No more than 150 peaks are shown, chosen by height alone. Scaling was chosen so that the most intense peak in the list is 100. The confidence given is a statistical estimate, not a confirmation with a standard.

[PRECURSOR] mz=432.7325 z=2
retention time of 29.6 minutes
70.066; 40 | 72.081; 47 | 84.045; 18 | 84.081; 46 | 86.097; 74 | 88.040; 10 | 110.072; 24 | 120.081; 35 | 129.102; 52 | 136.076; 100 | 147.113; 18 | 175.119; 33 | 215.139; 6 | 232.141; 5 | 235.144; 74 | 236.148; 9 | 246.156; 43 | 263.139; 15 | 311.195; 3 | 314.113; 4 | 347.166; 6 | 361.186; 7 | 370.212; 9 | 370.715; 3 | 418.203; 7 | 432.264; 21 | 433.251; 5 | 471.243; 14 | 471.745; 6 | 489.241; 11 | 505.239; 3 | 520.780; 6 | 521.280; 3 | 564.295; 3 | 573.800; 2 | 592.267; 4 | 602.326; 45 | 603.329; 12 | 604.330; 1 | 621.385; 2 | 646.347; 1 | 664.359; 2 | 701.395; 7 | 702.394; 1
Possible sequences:
#1 YVLQDAR | 99%
Modifications: none
Chemical formula: C38H61N11O12
Theoretical neutral mass: 863.4501 Da
Precursor error: +0.4 ppm
Cleavages seen: 6 of 6
From protein: YTH domain-containing protein 1 (Ythdc1, E9Q5K9)
Location: 351-357
Species: Mus musculus
Order taken from the database: none
Ions assigned: 136.076: imm. Y, 235.144: a2, 86.097: imm. L/I, 72.081: imm. V, 602.326: y5, 246.156: y2, 175.119: y1, 84.045: imm. Q-NH3, 263.139: b2, 603.329: y5 isotope, 489.241: y4, 88.040: imm. D, 236.148: a2 isotope, 361.186: y3, 701.395: y6, 702.394: y6 isotope, 604.330: y5 2nd isotope

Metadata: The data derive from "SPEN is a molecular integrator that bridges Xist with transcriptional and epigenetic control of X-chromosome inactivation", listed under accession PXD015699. The sample material stems from Mus musculus. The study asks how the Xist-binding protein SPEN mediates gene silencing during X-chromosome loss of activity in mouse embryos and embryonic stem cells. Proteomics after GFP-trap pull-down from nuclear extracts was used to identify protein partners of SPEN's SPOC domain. Conditions of this sample: material: nuclear extract; extract: GFP-trap immunoprecipitate. The peptides come from proteins digested with trypsin. Run on Q Exactive HF-X, fragmented with HCD.